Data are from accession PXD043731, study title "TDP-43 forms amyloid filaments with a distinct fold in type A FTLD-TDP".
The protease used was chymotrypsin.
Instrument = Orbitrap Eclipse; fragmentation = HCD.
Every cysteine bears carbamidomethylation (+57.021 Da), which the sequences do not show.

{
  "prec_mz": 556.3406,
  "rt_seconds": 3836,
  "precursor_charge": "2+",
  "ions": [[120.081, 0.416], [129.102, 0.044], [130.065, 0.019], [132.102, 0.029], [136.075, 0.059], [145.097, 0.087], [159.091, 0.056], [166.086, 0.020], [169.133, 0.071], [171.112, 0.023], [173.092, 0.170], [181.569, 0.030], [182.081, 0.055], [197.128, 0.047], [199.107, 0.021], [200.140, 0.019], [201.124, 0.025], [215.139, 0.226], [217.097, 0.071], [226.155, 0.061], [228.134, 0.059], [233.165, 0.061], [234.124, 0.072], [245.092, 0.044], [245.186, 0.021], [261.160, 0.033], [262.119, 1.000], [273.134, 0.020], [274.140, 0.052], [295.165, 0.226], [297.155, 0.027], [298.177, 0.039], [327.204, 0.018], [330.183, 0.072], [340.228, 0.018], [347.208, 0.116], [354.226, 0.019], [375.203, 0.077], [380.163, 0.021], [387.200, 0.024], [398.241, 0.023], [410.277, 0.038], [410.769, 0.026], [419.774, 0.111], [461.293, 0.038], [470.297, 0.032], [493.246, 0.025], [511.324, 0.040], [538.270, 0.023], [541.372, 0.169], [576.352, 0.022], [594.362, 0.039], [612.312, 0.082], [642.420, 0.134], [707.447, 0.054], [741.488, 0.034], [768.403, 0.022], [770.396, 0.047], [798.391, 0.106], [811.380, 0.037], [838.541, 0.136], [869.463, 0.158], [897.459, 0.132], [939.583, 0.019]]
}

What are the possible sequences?
#1 TATPVTPKALL, high

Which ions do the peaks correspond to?
* 132.10 = y1 +L
* 245.19 = y2 +L
* 541.37 = y5 +PKA
* 642.42 = y6 +T
* 741.49 = y7 +V
* 838.54 = y8 +P
* 419.77 = y8++
* 939.58 = y9 +T
* 470.30 = y9++
* 173.09 = b2 +TA
* 274.14 = b3 +T
* 410.77 = y8-H2O++
* 461.29 = y9-H2O++
* 145.10 = a2
* 298.18 = internal TPV
* 327.20 = internal TPK
* 398.24 = internal TPKA
* 410.28 = internal PKAL
* 594.36 = internal PVTPKA

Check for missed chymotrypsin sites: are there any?
Cleavage did not occur after L10; the total is 1.

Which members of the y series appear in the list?
y1, y2, y5, y6, y7, y8 and y9.

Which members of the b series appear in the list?
b2 and b3.